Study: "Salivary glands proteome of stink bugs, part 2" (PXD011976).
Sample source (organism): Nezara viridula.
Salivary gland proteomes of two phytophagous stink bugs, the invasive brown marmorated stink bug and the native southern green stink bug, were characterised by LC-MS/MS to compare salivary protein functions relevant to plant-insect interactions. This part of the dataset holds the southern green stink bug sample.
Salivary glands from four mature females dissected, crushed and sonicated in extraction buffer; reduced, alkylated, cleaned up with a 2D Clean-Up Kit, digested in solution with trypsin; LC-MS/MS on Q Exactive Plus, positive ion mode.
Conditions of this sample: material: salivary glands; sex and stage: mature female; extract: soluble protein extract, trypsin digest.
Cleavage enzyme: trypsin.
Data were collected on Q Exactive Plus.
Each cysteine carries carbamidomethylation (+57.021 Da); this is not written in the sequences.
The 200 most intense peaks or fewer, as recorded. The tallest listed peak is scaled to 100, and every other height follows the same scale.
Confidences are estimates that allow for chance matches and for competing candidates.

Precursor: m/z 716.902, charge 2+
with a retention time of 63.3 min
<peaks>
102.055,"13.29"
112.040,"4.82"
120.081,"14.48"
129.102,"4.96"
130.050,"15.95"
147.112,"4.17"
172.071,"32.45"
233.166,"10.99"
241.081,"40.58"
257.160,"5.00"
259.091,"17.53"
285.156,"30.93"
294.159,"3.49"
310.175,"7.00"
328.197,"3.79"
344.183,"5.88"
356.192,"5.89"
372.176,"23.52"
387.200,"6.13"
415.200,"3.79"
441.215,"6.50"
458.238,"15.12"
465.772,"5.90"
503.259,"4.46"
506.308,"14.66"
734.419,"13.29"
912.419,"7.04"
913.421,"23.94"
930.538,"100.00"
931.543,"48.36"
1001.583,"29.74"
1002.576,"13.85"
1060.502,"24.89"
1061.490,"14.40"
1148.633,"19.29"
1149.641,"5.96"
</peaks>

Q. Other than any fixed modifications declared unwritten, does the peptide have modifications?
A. No, none.

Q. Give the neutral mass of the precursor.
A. 1431.789 Da; that is (m/z − 1.00728) times 2.

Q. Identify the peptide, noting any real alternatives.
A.
1. GNLFAPVIDAFIR	near certain

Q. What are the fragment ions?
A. 930.54: y8; 931.54: y8 iso1; 172.07: b2; 285.16: b3; 1001.58: y9; 506.31: y4; 120.08: imm. F; 734.42: y6; 465.77: y8^2+; 257.16: a3; 503.26: b5; 415.20: b4-NH3

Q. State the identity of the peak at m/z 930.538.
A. The peak at m/z 930.538 is y8: the last 8 residues (PVIDAFIR), charge 1+.